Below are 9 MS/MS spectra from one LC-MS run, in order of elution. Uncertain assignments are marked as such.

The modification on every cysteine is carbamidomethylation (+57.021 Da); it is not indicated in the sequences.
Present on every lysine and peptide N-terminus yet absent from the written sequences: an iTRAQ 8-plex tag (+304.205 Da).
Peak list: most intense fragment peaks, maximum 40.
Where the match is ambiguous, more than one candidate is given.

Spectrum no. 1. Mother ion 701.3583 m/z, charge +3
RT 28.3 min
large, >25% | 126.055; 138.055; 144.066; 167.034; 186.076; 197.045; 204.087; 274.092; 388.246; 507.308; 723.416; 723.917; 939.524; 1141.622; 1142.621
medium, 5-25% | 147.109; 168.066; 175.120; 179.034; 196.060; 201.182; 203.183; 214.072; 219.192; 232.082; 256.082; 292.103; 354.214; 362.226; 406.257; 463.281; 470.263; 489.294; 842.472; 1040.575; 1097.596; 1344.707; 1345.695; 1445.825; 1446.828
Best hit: TTPPTTATPVR + O-linked sugar of composition HexNAc1Hex1NeuAc1 (+656.228 Da) (site open)
Estimated confidence: probable, 90%
Could also be: none close
Peak labels: 274.092 is oxonium NeuAc-H2O | 186.076 is oxonium HexNAc-H2O | 204.087 is oxonium HexNAc | 939.524 is y9 | 144.066 is oxonium HexNAc fragment | 138.055 is oxonium HexNAc fragment | 723.917 is Y0²⁺ isotope | 723.416 is Y0²⁺ | 507.308 is b2 | 406.257 is b1 | 489.294 is b2-H2O | 168.066 is oxonium HexNAc-2H2O | 175.120 is y1 | 1040.575 is y10 | 470.263 is y9²⁺ | 292.103 is oxonium NeuAc | 1446.828 is Y0 isotope | 842.472 is y8 | 1445.825 is Y0 | 354.214 is y3-NH3

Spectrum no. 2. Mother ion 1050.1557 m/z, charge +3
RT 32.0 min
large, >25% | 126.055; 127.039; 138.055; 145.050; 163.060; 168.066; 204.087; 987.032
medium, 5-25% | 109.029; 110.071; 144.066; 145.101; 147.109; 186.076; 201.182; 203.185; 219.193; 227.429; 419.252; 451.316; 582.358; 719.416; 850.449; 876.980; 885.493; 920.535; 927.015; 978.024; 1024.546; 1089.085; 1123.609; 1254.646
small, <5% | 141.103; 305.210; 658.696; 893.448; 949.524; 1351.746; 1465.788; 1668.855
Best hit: N[Glycan:HexNAc2Hex6]STTLVMHMK
Estimated confidence: probable, 90%
Could also be: none close
Peak labels: 138.055 is oxonium HexNAc fragment | 204.087 is oxonium HexNAc | 168.066 is oxonium HexNAc-2H2O | 987.032 is Y1²⁺ | 186.076 is oxonium HexNAc-H2O | 885.493 is Y0²⁺ | 451.316 is y1 | 582.358 is y2 | 719.416 is y3 | 850.449 is y4 | 110.071 is immonium H | 419.252 is b1 | 144.066 is oxonium HexNAc fragment | 920.535 is b6 | 949.524 is y5 | 305.210 is cleaved tag | 1351.746 is y9

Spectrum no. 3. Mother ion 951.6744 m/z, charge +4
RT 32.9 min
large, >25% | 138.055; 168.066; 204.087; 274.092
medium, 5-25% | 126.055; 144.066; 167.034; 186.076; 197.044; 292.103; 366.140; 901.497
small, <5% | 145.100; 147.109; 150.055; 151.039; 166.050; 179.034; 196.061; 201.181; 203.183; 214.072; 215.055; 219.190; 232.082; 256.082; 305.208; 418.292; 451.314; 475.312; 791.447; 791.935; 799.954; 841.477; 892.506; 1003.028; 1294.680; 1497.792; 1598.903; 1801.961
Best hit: LGACN[Glycan:HexNAc4Hex5NeuAc2]NTLK
Estimated confidence: probable, 90%
Could also be: none close
Peak labels: 138.055 is oxonium HexNAc fragment | 204.087 is oxonium HexNAc | 168.066 is oxonium HexNAc-2H2O | 274.092 is oxonium NeuAc-H2O | 186.076 is oxonium HexNAc-H2O | 366.140 is oxonium HexHexNAc | 901.497 is Y1²⁺ | 292.103 is oxonium NeuAc | 144.066 is oxonium HexNAc fragment | 418.292 is b1 | 451.314 is y1 | 799.954 is Y0²⁺ | 1801.961 is Y1 | 1003.028 is Y2²⁺ | 1598.903 is Y0 | 475.312 is b2

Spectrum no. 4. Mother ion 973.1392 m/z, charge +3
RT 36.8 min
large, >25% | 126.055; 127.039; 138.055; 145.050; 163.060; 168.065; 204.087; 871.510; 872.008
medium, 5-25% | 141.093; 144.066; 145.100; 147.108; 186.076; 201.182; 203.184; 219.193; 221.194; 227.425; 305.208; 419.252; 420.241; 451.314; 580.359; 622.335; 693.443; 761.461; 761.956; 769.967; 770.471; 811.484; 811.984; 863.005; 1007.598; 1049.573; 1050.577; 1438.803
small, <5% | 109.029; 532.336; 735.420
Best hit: N[Glycan:HexNAc2Hex6]ISQVLEK
Estimated confidence: probable, 90%
Could also be: none close
Peak labels: 138.055 is oxonium HexNAc fragment | 204.087 is oxonium HexNAc | 872.008 is Y1²⁺ isotope | 168.065 is oxonium HexNAc-2H2O | 871.510 is Y1²⁺ | 186.076 is oxonium HexNAc-H2O | 451.314 is y1 | 419.252 is b1 | 769.967 is Y0²⁺ | 693.443 is y3 | 144.066 is oxonium HexNAc fragment | 580.359 is y2 | 1007.598 is y6 | 532.336 is b2

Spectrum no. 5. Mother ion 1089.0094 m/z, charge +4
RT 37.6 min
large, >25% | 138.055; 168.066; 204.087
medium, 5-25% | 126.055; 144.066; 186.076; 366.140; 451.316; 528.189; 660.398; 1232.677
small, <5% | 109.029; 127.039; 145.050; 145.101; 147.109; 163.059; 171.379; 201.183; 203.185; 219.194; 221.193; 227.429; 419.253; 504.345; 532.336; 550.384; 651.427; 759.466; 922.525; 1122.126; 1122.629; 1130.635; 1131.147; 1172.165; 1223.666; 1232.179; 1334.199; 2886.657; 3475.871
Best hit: NLQVYNATSNSLTVK carrying about 2093 Da of N-glycan of unsettled composition
Estimated confidence: probable, 90%
Could also be: none close
Peak labels: 138.055 is oxonium HexNAc fragment | 204.087 is oxonium HexNAc | 168.066 is oxonium HexNAc-2H2O | 186.076 is oxonium HexNAc-H2O | 366.140 is oxonium HexHexNAc | 451.316 is y1 | 1232.677 is Y1²⁺ isotope | 144.066 is oxonium HexNAc fragment | 528.189 is oxonium Hex2HexNAc | 660.398 is b3 | 651.427 is y3 | 1232.179 is Y1²⁺ | 419.253 is b1 | 759.466 is b4 | 532.336 is b2 | 922.525 is b5 | 1130.635 is Y0²⁺ | 550.384 is y2 | 504.345 is a2

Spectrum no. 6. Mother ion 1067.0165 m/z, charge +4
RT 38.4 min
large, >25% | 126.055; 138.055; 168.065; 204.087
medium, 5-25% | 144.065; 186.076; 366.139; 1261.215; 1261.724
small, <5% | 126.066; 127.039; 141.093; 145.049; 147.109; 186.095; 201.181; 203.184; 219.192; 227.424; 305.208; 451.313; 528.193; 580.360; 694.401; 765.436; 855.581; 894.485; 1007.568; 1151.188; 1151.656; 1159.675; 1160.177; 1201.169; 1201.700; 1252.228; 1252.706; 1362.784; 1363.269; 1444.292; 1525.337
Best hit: RIPAIN[Glycan:HexNAc4Hex7]QTIIEANEK
Estimated confidence: probable, 90%
Could also be: none close
Peak labels: 138.055 is oxonium HexNAc fragment | 204.087 is oxonium HexNAc | 168.065 is oxonium HexNAc-2H2O | 186.076 is oxonium HexNAc-H2O | 1261.724 is Y1²⁺ isotope | 366.139 is oxonium HexHexNAc | 1261.215 is Y1²⁺ | 144.065 is oxonium HexNAc fragment | 451.313 is y1 | 765.436 is y4 | 528.193 is oxonium Hex2HexNAc | 694.401 is y3 | 1007.568 is y6 | 894.485 is y5 | 855.581 is b5 | 1362.784 is Y2²⁺ | 580.360 is y2 | 1159.675 is Y0²⁺

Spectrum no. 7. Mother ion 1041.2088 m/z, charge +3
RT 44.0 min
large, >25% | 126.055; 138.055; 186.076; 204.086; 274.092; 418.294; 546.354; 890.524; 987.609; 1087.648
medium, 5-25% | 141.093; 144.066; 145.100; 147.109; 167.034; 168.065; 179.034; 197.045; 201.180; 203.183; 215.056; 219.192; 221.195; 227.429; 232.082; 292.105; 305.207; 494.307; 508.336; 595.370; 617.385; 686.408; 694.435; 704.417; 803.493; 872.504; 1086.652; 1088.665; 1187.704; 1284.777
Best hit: LQASVSPVTPPVVSGK with O-linked sugar of composition HexNAc1Hex1NeuAc2 (+947.323 Da) (unlocalised)
Estimated confidence: probable, 90%
Could also be: none close
Peak labels: 274.092 is oxonium NeuAc-H2O | 987.609 is y7 | 204.086 is oxonium HexNAc | 138.055 is oxonium HexNAc fragment | 890.524 is b6 | 186.076 is oxonium HexNAc-H2O | 418.294 is b1 | 546.354 is b2 | 1087.648 is Y0²⁺ | 595.370 is y3 | 704.417 is b4 | 617.385 is b3 | 168.065 is oxonium HexNAc-2H2O | 803.493 is b5 | 144.066 is oxonium HexNAc fragment | 292.105 is oxonium NeuAc | 494.307 is y7²⁺ | 694.435 is y4 | 1187.704 is b9 | 1284.777 is y10 | 1086.652 is b8 | 686.408 is y11²⁺ | 872.504 is b6-H2O | 508.336 is y2 | 1088.665 is y8

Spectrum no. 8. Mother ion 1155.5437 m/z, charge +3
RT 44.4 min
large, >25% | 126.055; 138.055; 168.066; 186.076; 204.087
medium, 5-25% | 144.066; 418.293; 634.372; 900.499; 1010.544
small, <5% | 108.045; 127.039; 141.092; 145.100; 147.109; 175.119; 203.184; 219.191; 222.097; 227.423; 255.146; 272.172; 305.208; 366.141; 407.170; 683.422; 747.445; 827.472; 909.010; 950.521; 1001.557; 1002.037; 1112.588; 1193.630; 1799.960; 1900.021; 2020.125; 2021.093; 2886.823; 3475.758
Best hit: ITDIENGSLANIPR carrying about 1648 Da of N-glycan of unsettled composition
Estimated confidence: probable, 90%
Could also be: none close
Peak labels: 204.087 is oxonium HexNAc | 138.055 is oxonium HexNAc fragment | 186.076 is oxonium HexNAc-H2O | 168.066 is oxonium HexNAc-2H2O | 144.066 is oxonium HexNAc fragment | 1010.544 is Y1²⁺ | 634.372 is b3 | 418.293 is b1 | 272.172 is y2 | 909.010 is Y0²⁺ | 827.472 is y8 | 366.141 is oxonium HexHexNAc | 175.119 is y1 | 2020.125 is Y1 | 747.445 is b4 | 683.422 is y6 | 255.146 is y2-NH3

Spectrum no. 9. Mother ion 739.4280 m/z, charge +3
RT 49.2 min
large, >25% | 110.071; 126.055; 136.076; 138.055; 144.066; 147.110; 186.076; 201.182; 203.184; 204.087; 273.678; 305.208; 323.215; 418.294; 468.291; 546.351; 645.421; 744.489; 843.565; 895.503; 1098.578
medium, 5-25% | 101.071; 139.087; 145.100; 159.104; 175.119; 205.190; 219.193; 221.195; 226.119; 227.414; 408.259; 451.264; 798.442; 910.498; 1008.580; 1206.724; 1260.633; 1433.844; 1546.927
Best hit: unassigned

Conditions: The biological source of the sample is Capra hircus. Experimental condition: strain: Anhui white goat; material: ovary; itraq mix: prepubertal and pubertal ovaries. Proteolysis was carried out with trypsin. Mass spectrometer used: Q Exactive HF.